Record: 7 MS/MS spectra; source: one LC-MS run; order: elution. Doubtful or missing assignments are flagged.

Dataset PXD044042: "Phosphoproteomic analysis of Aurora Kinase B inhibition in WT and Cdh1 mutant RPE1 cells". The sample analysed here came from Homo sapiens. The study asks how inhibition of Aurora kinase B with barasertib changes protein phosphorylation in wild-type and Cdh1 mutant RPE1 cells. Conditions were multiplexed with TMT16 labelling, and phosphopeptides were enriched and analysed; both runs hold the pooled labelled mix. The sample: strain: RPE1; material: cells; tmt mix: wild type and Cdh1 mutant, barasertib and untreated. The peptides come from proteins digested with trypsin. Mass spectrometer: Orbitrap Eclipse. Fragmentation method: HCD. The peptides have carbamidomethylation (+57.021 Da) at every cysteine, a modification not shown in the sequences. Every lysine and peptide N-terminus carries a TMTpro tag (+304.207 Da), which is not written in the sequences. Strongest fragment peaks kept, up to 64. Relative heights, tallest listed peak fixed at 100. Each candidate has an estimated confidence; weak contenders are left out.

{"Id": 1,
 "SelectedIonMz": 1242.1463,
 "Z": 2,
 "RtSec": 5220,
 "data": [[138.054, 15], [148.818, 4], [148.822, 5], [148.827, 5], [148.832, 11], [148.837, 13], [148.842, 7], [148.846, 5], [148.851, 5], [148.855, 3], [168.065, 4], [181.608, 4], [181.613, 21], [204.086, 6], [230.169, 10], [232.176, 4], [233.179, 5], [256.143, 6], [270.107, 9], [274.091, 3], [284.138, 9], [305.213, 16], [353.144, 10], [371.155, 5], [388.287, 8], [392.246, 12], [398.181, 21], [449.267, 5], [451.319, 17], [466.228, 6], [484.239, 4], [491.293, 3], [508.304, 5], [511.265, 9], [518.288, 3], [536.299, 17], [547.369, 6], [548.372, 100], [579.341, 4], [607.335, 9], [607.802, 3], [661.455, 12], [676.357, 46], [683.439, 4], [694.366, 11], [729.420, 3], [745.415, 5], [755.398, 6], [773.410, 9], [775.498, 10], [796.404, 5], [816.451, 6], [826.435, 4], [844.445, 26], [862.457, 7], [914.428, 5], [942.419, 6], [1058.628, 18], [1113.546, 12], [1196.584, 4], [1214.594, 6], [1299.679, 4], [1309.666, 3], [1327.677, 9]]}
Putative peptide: SGSAS(+79.97)PAPGDTLPWNLPK
Estimated probability: 0.85
Alternative assignments: SGSASPAPGDT(+79.97)LPWNLPK (0.10)
Calculated mass: 2482.2754 Da; Matched intensity: 64%; Bond coverage: 10 of 17; From protein: Isoform 6 of Dystonin (DST, Q03001-11); Neutral mass: 2482.278 Da
What each peak is for the first candidate: 256.14 internal PW-CO | 270.11 internal PGD | 284.14 internal PW | 305.21 cleaved tag | 371.16 internal PGDT | 392.25 b1+ | 398.18 internal PWN | 449.27 b2+ | 451.32 y1+ | 484.24 internal PGDTL | 508.30 a3+ | 511.27 internal LPWN | 518.29 b3-H2O+ | 536.30 b3+ | 548.37 y2+ | 579.34 a4+ | 607.34 b4+ | 661.46 y3+ | 676.36 b5-H3PO4+ | 773.41 b6-H3PO4+ | 775.50 y4+ | 844.45 b7-H3PO4+ | 914.43 a7+ | 942.42 b7+ | 1058.63 y6+ | 1113.55 b10-H3PO4+ | 1214.59 b11-H3PO4+ | 1327.68 b12-H3PO4+

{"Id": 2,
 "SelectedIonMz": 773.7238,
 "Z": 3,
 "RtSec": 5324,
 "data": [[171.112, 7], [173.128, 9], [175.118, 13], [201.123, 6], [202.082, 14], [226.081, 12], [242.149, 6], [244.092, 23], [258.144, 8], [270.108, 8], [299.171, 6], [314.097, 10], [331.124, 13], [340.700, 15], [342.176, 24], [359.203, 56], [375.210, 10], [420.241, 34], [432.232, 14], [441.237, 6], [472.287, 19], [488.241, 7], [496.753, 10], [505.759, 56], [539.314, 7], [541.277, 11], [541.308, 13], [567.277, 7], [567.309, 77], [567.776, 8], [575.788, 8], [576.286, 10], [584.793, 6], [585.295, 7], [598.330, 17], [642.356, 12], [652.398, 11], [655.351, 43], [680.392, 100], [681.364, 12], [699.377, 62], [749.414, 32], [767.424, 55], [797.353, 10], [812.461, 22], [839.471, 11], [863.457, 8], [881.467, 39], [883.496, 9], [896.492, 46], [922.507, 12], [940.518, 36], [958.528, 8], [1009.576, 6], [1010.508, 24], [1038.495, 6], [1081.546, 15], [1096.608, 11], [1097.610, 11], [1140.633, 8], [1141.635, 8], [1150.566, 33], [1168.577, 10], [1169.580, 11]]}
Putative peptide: DFLSNEASLGAIGTS(+79.97)LPSR
Estimated probability: 0.95
Calculated mass: 2318.1480 Da; Matched intensity: 71%; Bond coverage: 13 of 18; From protein: Ankyrin repeat and IBR domain-containing protein 1 (ANKIB1, Q9P2G1); Neutral mass: 2318.150 Da
What each peak is: 171.11 internal LG | 173.13 internal LS-CO | 175.12 y1+ | 201.12 internal LS | 202.08 internal SN | 226.08 internal NE-H2O | 242.15 internal LGA | 244.09 internal NE | 258.14 internal SLG | 299.17 internal GAIG | 331.12 internal SNE | 342.18 y3-NH3+ | 359.20 y3+ | 420.24 b1+ | 472.29 y4+ | 539.31 a2+ | 541.31 y5-H3PO4+ | 567.31 b2+ | 567.78 y11-NH3++ | 642.36 y6-H3PO4+ | 652.40 a3+ | 680.39 b3+ | 699.38 y7-H3PO4+ | 749.41 b4-H2O+ | 767.42 b4+ | 797.35 y7+ | 812.46 y8-H3PO4+ | 863.46 b5-H2O+ | 881.47 b5+ | 883.50 y9-H3PO4+ | 940.52 y10-H3PO4+ | 1010.51 b6+ | 1038.50 y10+ | 1081.55 b7+ | 1140.63 y12-H3PO4+ | 1141.64 y12-H3PO4+ isotope | 1150.57 b8-H2O+ | 1168.58 b8+ | 1169.58 b8+ isotope

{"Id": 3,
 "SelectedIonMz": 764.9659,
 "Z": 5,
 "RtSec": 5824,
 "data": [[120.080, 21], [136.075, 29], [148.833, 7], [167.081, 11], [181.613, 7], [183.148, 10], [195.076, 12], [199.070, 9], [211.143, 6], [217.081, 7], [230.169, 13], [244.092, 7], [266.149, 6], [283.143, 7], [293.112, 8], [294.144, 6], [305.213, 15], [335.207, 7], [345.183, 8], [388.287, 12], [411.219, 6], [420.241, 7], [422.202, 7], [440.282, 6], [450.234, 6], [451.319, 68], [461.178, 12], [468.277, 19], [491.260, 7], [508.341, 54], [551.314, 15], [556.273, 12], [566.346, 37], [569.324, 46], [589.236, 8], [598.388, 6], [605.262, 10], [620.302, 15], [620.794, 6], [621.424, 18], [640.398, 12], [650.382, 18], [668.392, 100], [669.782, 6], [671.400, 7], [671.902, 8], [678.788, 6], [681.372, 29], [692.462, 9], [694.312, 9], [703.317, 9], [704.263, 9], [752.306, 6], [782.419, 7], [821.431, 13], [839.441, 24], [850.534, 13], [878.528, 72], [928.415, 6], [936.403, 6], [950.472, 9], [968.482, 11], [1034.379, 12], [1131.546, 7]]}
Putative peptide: YTVPLPS(+79.97)PVQDSENLSGESGTFYEGTDDK
Estimated probability: 0.80
Neutral mass: 3819.793 Da
What each peak is: 120.08 immonium F | 136.08 immonium Y | 183.15 internal PL-CO | 199.07 internal SE-H2O | 211.14 internal PL | 217.08 internal SE | 244.09 internal QD | 293.11 internal YE | 305.21 cleaved tag | 411.22 y5-H2O++ | 440.28 a1+ | 451.32 y1+ | 461.18 internal PS(+79.97)PV | 468.28 b1+ | 551.31 b2-H2O+ | 566.35 y2+ | 569.32 b2+ | 589.24 internal PS(+79.97)PVQ | 640.40 a3+ | 650.38 b3-H2O+ | 668.39 b3+ | 681.37 y3+ | 704.26 internal PS(+79.97)PVQD | 782.42 y4+ | 821.43 y5-H2O+ | 839.44 y5+ | 850.53 a5+ | 878.53 b5+ | 950.47 y6-H2O+ | 968.48 y6+ | 1131.55 y7+

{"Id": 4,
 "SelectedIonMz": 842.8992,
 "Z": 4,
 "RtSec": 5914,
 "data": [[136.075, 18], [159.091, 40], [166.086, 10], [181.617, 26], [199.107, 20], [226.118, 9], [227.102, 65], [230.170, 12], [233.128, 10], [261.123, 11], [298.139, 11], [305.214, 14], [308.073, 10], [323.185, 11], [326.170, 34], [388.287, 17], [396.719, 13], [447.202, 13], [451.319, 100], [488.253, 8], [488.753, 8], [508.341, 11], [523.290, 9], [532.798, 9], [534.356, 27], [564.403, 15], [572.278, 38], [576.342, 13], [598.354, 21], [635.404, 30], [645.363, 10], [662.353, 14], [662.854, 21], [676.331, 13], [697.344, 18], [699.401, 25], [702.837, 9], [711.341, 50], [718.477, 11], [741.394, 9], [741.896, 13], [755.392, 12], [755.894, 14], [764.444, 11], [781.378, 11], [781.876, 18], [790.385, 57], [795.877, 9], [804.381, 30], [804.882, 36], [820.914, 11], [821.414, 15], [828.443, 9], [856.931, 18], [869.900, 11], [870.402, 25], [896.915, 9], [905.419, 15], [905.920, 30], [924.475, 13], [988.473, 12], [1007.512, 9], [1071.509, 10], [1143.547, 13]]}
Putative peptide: RDS(+79.97)FIGTPYWMAPEVVM(+15.99)CETM(+15.99)K
Estimated probability: 0.95
Calculated mass: 3367.5648 Da; Matched intensity: 70%; Bond coverage: 10 of 21; From protein: Serine/threonine-protein kinase 10 (STK10, O94804); Neutral mass: 3367.568 Da
What each peak is: 136.08 immonium Y | 159.09 immonium W | 199.11 internal TP | 227.10 internal PE | 233.13 internal PY-CO | 261.12 internal PY | 298.14 internal APE | 305.21 cleaved tag | 308.07 internal M(+15.99)C | 323.19 b3-H3PO4++ | 326.17 internal PEV | 396.72 b4-H3PO4++ | 447.20 internal PYW | 451.32 y1+ | 534.36 y2-CH4SO+ | 572.28 b7-H2O++ | 576.34 b2+ | 598.35 y2+ | 635.40 y3-CH4SO+ | 645.36 b3-H3PO4+ | 662.35 b9-H3PO4++ | 662.85 b9-H3PO4++ isotope | 699.40 y3+ | 711.34 b9++ | 755.39 b10-H3PO4++ | 755.89 b10-H3PO4++ isotope | 764.44 y4-CH4SO+ | 804.38 b10++ | 804.88 b10++ isotope | 820.91 b11-H3PO4++ | 821.41 b11-H3PO4++ isotope | 828.44 y4+ | 869.90 b11++ | 905.42 b12++ | 905.92 b12++ isotope | 924.48 y5-CH4SO+ | 988.47 y5+ | 1071.51 y6-CH4SO+ | 1143.55 b7-H2O+

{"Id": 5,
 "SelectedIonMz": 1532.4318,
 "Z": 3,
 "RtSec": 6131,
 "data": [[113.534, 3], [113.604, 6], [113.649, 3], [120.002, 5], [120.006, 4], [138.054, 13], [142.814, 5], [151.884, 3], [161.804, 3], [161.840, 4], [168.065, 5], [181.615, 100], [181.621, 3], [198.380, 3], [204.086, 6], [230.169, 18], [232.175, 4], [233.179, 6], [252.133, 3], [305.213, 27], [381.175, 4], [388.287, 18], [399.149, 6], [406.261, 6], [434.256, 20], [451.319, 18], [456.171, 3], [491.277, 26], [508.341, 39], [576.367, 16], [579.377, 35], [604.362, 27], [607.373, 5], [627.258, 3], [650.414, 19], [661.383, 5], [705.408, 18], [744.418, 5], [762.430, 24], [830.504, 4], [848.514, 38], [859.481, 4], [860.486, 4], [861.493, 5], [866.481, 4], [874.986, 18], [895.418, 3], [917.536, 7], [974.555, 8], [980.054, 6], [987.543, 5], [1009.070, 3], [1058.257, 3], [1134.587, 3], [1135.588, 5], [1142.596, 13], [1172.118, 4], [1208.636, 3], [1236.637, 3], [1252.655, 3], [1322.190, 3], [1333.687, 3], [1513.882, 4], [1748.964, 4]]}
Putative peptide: EGITGPPADSSKPIGPDDAIDALSSDFTCGS(+79.97)PTAAGK
Estimated probability: 0.99
Calculated mass: 4594.2608 Da; Matched intensity: 61%; Bond coverage: 15 of 36; From protein: Calpastatin (CAST, P20810); Neutral mass: 4594.274 Da
What each peak is: 252.13 internal GPP | 305.21 cleaved tag | 381.18 internal PPAD | 399.15 internal PDDA | 406.26 a1+ | 434.26 b1+ | 451.32 y1+ | 491.28 b2+ | 508.34 y2+ | 576.37 a3+ | 579.38 y3+ | 604.36 b3+ | 607.37 internal SSK | 627.26 internal PDDAID | 650.41 y4+ | 705.41 b4+ | 744.42 b5-H2O+ | 762.43 b5+ | 830.50 y6-H2O+ | 848.51 y6+ | 859.48 b6+ | 860.49 b6+ isotope | 874.99 b12++ | 917.54 y7-H3PO4+ | 974.56 y8-H3PO4+ | 980.05 b14++ | 1134.59 y9-H3PO4+ | 1142.60 b9+ | 1172.12 b18++ | 1748.96 b12+

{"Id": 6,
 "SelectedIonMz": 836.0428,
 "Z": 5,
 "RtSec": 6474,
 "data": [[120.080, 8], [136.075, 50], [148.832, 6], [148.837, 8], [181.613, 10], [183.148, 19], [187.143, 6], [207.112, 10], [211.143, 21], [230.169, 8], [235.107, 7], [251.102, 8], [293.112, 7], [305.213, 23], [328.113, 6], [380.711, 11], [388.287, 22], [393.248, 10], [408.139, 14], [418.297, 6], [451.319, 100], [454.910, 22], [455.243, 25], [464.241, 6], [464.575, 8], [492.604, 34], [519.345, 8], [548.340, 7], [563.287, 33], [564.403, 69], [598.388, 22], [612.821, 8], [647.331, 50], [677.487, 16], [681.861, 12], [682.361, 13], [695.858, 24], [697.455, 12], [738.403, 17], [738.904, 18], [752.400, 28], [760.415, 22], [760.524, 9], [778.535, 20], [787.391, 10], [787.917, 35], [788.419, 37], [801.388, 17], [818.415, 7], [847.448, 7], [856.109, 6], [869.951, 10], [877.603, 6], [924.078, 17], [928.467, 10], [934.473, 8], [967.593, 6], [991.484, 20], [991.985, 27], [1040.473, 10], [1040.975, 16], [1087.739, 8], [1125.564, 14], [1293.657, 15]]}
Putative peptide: SRPAMYDVS(+79.97)PIAYEDYSPDDKPLVTLIK
Estimated probability: 0.99
Calculated mass: 4175.1723 Da; Matched intensity: 68%; Bond coverage: 13 of 27; From protein: Delta and Notch-like epidermal growth factor-related receptor (DNER, Q8NFT8); Neutral mass: 4175.178 Da
What each peak is: 136.08 immonium Y | 183.15 internal PI-CO | 207.11 internal AY-CO | 211.14 internal PI | 235.11 internal AY | 251.10 internal YS | 293.11 internal YE | 305.21 cleaved tag | 328.11 internal PDD | 408.14 internal YED | 451.32 y1+ | 563.29 b7++ | 564.40 y2+ | 612.82 b8++ | 647.33 b9-H3PO4++ | 677.49 y3+ | 695.86 b10-H3PO4++ | 752.40 b11-H3PO4++ | 760.42 internal PDDK | 760.52 y8++ | 778.54 y4+ | 787.92 b12-H3PO4++ | 788.42 b12-H3PO4++ isotope | 801.39 b11++ | 877.60 y5+ | 924.08 y11++ | 967.59 y12++ | 991.48 b15-H3PO4++ | 991.99 b15-H3PO4++ isotope | 1040.47 b15++ | 1040.98 b15++ isotope | 1087.74 y7+ | 1125.56 b7+ | 1293.66 b9-H3PO4+

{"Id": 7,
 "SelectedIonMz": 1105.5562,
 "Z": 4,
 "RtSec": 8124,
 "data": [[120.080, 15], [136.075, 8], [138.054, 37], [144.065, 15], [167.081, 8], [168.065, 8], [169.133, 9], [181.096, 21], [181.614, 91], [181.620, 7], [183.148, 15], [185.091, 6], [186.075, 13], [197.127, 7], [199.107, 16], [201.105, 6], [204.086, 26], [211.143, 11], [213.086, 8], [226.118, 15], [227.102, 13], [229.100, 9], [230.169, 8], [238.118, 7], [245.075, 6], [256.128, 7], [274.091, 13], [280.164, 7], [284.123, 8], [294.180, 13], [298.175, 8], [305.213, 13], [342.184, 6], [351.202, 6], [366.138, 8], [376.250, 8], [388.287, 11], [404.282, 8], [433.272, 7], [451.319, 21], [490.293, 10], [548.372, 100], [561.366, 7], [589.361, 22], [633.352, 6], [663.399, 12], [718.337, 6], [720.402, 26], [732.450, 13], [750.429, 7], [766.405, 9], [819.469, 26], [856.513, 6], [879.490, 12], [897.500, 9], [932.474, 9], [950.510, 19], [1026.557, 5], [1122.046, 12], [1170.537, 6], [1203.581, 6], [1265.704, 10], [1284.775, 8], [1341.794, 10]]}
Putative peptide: AGGVMVMPEGADTVSRPS(+79.97)PDYPMLPTIPLSAFSDPK
Estimated probability: 0.50
Alternative assignments: AGGVMVMPEGADTVS(+79.97)RPSPDYPMLPTIPLSAFSDPK (0.10); AGGVMVMPEGADT(+79.97)VSRPSPDYPMLPTIPLSAFSDPK (0.10); AGGVMVMPEGADTVSRPSPDYPMLPT(+79.97)IPLSAFSDPK (0.10)
Neutral mass: 4418.196 Da
What each peak is for the first candidate: 120.08 immonium F | 136.08 immonium Y | 280.16 internal PLS-H2O | 284.12 internal PEG | 298.18 internal PLS | 305.21 cleaved tag | 342.18 internal PML | 376.25 b1+ | 433.27 b2+ | 451.32 y1+ | 490.29 b3+ | 548.37 y2+ | 561.37 a4+ | 589.36 b4+ | 633.35 y9++ | 663.40 y3+ | 720.40 b5+ | 750.43 y4+ | 819.47 b6+ | 879.49 y5-H2O+ | 897.50 y5+ | 950.51 b7+ | 1265.70 y9+